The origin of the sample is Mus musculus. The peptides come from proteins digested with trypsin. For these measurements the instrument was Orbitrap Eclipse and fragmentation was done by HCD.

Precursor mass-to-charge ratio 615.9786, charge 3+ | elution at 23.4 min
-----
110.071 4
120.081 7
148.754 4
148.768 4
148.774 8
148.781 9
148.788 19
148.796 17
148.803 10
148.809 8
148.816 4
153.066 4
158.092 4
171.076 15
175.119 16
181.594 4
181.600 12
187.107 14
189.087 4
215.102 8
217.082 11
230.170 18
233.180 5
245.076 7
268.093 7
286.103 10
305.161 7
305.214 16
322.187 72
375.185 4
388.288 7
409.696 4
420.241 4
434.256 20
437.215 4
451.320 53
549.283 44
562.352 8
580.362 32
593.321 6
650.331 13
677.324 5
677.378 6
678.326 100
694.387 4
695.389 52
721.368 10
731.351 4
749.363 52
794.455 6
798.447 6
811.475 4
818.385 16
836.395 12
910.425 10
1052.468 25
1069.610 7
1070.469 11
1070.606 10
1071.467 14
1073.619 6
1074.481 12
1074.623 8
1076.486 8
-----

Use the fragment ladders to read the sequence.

At charge 3+, a precursor m/z of 615.9786 gives a neutral mass of 1844.914 Da.

y series (read from the C-terminus; start 19.018, water plus a proton):
y1 451.320: +432.302 = K(+304.21)
y2 580.362: +129.042 = E
y3 695.389: +115.027 = D
y4 794.455: +99.066 = V
Step from the final y ion to the whole peptide (MH+): 1051.47 = a gap (residues unknown)

b series | from N-terminus | start H+ (1.007):
b1 434.256: +433.249 = E with the terminal +304.21
b2 549.283: +115.027 = D
b3 678.326: +129.043 = E
b4 749.363: +71.037 = A
b5 836.395: +87.032 = S
b7 1052.468: +216.073 = a gap (could be D + T, or E + S, in either order)

The steps fix (+304.21)-EDEAS[216.073 Da]VDEK(+304.21), where a mass stands for residues that they leave open.

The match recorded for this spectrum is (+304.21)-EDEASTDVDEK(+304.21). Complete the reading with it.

TD accounts for the 216.073 gap (calc. 216.075).
Total: 1844.914 Da calculated, 1844.914 Da from the precursor.

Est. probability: 99%
Peak identities: 171.076 -> internal ST-H2O | 187.107 -> internal DV-CO | 189.087 -> internal ST | 215.102 -> internal DV | 217.082 -> internal TD | 245.076 -> internal DE | 305.214 -> intact tag | 434.256 -> b1 | 451.320 -> y1 | 549.283 -> b2 | 562.352 -> y2-H2O | 580.362 -> y2 | 650.331 -> a3 | 677.378 -> y3-H2O | 678.326 -> b3 | 695.389 -> y3 | 721.368 -> a4 | 731.351 -> b4-H2O | 749.363 -> b4 | 794.455 -> y4 | 818.385 -> b5-H2O | 836.395 -> b5 | 1052.468 -> b7